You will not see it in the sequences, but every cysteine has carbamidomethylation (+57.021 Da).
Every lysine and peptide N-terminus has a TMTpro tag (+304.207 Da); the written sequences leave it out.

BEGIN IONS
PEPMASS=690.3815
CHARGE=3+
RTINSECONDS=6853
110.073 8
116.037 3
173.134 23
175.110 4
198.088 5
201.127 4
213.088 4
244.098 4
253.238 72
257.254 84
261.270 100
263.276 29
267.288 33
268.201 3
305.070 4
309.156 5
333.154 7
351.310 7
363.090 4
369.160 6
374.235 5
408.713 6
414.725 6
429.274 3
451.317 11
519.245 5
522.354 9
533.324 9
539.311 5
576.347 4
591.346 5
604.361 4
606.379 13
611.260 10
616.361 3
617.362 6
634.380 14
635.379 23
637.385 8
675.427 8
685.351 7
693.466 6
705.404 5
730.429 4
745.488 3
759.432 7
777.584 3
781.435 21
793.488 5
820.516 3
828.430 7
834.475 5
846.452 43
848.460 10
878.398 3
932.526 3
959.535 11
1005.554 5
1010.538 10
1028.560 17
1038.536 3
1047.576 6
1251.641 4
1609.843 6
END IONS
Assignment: LDTPDISIEGSDAK (secure, 99%)
Modified residues: only the fixed ones | Precursor error: +2.0 ppm | Matched intensity: 23% | Backbone bonds with an ion: 8 of 13 | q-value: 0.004 | Termini: one end was not made by the enzyme | Order not shown by the fragments: L1-D2, P4-D5, S7-E9, G10-S11
Marked peaks: 846.452 b5; 781.435 y5; 1028.560 b7-H2O; 634.380 b3; 606.379 a3; 959.535 b6; 451.317 y1; 533.324 b2; 522.354 y2; 637.385 y3; 828.430 b5-H2O; 1005.554 y7-H2O; 616.361 b3-H2O

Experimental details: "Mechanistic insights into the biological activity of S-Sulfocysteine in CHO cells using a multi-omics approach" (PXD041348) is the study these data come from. Sampled organism(s): Cricetulus griseus. Recorded for this sample: run type: fraction series; strain: CHO-K1 GS; material: cells; extract: tryptic peptides, high pH reversed-phase fraction; fraction: fraction 2. Cleavage enzyme: trypsin. For these measurements the instrument was timsTOF Pro.